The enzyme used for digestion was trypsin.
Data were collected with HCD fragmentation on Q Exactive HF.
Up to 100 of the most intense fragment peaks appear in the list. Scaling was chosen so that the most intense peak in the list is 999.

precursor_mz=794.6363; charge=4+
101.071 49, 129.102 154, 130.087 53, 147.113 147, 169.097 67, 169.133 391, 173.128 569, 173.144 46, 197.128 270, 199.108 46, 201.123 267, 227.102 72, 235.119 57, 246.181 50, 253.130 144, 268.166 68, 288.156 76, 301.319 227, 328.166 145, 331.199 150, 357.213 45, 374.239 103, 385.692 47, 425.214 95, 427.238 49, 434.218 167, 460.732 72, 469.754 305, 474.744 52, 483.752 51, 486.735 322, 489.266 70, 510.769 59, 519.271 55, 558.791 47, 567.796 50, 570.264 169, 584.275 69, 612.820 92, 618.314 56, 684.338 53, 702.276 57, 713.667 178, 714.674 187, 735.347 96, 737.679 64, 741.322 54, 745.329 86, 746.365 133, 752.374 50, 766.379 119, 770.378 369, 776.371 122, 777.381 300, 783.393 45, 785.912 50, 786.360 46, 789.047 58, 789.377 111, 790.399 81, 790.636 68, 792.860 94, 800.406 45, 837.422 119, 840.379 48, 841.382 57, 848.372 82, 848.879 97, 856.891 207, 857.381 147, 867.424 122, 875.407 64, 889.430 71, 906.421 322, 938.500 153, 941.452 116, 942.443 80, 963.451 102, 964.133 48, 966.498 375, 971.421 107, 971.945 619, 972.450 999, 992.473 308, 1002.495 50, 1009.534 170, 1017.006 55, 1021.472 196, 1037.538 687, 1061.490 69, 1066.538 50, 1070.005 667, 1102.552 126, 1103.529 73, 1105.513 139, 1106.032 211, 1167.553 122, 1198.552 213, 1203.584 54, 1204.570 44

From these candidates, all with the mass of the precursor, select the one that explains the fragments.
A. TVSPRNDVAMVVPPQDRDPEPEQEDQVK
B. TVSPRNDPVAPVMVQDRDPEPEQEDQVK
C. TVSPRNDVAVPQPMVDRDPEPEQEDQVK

B

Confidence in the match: confident, 99%
Annotated peaks:
  147.113 y1
  246.181 y2
  374.239 y3
  489.266 y4
  618.314 y5
  746.365 y6
  875.407 y7
  972.450 y8
  486.735 y8++
  1198.552 y10
  735.347 y12++
  792.860 y13++
  856.891 y14++
  906.421 y15++
  971.945 y16++
  1021.472 y17++
  1070.005 y18++
  713.667 y18+++
  1105.513 y19++
  1203.584 y21++
  963.451 y25+++
  992.473 y26+++
  201.123 b2
  288.156 b3
  770.378 b7
  385.692 b7++
  867.424 b8
  434.218 b8++
  966.498 b9
  483.752 b9++
  1037.538 b10
  519.271 b10++
  567.796 b11++
  1102.552 b20++
  129.102 y1-H2O
  130.087 y1-NH3
  357.213 y3-NH3
  848.372 y14-NH3++
  1061.490 y18-NH3++
  752.374 b7-H2O
  425.214 b8-H2O++
  474.744 b9-H2O++
  558.791 b11-H2O++
  173.128 a2
  938.500 a9
  1009.534 a10
  169.097 int. AP
  169.133 int. PV-CO
  197.128 int. PV
  199.108 int. PE-CO
  227.102 int. PE
  268.166 int. PVA
  328.166 int. PVM
  427.238 int. PVMV
  101.071 Q immonium
  848.879 y14-NH3++ 13C